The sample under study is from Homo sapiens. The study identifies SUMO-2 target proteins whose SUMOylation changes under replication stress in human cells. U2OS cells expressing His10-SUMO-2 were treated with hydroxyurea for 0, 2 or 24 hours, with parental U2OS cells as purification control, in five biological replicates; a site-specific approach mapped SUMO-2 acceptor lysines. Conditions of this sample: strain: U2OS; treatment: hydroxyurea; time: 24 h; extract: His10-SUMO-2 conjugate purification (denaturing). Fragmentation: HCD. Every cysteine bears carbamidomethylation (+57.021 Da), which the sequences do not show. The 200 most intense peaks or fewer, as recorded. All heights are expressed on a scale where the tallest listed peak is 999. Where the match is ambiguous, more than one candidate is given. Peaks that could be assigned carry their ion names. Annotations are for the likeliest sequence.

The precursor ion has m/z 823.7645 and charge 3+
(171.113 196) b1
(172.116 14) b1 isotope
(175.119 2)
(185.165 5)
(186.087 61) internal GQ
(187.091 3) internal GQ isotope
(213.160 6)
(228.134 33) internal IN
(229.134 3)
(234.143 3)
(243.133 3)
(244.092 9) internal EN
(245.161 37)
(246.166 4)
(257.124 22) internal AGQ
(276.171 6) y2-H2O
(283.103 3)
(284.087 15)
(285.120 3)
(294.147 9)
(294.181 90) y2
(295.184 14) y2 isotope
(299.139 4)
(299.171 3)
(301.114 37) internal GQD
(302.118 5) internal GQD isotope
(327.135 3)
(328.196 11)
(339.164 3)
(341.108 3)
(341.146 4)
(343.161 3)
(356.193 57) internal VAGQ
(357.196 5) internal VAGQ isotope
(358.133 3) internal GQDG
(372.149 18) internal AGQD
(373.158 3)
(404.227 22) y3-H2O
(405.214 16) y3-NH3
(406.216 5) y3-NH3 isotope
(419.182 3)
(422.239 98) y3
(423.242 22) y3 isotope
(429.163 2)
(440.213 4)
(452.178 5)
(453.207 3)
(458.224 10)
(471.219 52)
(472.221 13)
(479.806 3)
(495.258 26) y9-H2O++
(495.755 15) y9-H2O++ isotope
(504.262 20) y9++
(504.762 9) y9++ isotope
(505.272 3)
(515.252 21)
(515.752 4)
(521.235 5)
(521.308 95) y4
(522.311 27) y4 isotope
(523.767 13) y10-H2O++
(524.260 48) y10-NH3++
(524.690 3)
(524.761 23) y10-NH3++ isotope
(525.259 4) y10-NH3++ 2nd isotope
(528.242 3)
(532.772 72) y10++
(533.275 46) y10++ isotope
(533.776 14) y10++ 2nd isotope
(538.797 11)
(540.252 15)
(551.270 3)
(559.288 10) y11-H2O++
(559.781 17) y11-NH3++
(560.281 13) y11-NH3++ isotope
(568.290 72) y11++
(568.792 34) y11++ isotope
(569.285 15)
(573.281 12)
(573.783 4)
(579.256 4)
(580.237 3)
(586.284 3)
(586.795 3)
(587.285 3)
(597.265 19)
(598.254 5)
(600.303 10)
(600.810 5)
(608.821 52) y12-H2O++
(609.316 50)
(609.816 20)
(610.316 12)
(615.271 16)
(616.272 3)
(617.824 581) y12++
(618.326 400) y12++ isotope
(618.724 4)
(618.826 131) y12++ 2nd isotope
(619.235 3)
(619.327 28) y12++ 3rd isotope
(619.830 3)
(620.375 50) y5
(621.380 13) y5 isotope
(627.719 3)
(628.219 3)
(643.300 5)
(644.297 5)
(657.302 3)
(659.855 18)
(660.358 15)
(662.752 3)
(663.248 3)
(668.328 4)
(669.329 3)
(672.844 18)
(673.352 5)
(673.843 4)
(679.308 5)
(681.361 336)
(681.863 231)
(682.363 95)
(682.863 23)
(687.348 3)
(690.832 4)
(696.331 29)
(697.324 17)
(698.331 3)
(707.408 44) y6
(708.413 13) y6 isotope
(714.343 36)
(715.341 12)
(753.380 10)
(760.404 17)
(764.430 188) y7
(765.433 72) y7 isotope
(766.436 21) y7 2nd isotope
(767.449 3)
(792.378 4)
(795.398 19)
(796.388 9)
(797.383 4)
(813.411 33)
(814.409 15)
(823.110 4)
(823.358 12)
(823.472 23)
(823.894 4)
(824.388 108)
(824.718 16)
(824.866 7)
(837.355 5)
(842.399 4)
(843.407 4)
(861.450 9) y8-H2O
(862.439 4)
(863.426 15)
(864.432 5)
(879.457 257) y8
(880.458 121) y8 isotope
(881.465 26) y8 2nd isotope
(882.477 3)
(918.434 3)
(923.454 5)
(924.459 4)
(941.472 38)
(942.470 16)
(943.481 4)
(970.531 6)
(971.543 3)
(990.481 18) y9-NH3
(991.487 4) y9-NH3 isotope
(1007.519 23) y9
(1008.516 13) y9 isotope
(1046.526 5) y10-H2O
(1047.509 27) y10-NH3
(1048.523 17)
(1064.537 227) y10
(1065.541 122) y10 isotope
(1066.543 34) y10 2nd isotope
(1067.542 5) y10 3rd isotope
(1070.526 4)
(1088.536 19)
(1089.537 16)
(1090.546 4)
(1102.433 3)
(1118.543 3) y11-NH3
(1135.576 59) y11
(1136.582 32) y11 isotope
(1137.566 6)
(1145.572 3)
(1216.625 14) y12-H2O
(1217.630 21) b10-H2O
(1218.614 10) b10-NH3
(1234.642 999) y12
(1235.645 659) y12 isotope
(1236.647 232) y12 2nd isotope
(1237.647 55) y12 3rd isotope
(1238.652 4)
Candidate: (ac)-KTENDHINLKVAGQDGSVVQFK
Posterior probability: 0.99
PTMs: acetylation on the N-terminus; Mass error: +2.3 ppm; Cleavages seen: 12 of 21; Protein match: Small ubiquitin-related modifier 3 (SUMO3, P55854); Measured neutral mass: 2468.272 Da; Residues the ladder does not order: T2-K10, F21-K22